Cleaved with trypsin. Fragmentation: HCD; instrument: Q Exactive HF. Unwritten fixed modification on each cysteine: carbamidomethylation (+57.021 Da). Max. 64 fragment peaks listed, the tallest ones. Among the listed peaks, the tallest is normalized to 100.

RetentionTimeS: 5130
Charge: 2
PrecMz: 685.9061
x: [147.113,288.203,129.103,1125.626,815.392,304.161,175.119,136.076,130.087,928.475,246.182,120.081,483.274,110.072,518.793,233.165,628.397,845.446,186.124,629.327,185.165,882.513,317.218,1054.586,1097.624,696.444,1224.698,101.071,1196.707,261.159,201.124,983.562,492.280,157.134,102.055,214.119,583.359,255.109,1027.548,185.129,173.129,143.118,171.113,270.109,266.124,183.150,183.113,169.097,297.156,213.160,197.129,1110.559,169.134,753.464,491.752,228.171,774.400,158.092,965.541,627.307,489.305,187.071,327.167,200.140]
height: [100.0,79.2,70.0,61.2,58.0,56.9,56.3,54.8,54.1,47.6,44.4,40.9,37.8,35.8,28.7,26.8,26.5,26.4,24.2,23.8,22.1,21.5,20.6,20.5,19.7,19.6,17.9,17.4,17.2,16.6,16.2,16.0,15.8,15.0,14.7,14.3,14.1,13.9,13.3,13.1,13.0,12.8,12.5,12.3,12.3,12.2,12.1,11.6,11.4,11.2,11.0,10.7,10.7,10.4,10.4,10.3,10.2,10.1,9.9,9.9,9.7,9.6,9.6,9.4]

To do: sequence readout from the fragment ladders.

The precursor ion (m/z 685.9061, charge 2+) has a neutral mass of 1369.798 Da.

y-ion series, C-terminus onward, starting at 19.018 (water plus a proton):
y1 147.113: +128.095 = K
y2 246.182: +99.069 = V
y3 317.218: +71.036 = A
y5 489.305: +172.087 = a gap that fits A + T (order open)
Interval from the last y ion to the full peptide (MH+): 881.50 = unidentified residues

Reading from the N-terminal end, the b series starts at a proton (1.007):
b? 583.359: +582.352 = unidentified residues
b? 696.444: +113.085 = L/I
b? 753.464: +57.020 = G
b? 882.513: +129.049 = E
b? 983.562: +101.049 = T
b? 1054.586: +71.024 = A
b? 1125.626: +71.040 = A
b? 1224.698: +99.072 = V
Gap between the last b ion and the whole peptide (MH+, less water): 128.10 = K

Partial sequence: <582.352>LGETAAVK. L is written for L/I.

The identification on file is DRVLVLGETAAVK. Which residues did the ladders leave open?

DRVLV weighs 582.349, for the gap of 582.352.
The whole peptide comes to 1369.793 Da, against 1369.798 measured.

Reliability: high, 99%
Identified fragments:
- y1, 147.113
- y2, 246.182
- y3, 317.218
- y5, 489.305
- y12++, 628.397
- b5, 583.359
- b6, 696.444
- b7, 753.464
- b8, 882.513
- b9, 983.562
- b9++, 492.280
- b10, 1054.586
- b11, 1125.626
- b12, 1224.698
- y1-H2O, 129.103
- y1-NH3, 130.087
- y2-H2O, 228.171
- b2-NH3, 255.109
- b9-H2O, 965.541
- b9-H2O++, 483.274
- b10-H2O++, 518.793
- a12, 1196.707
- E immonium, 102.055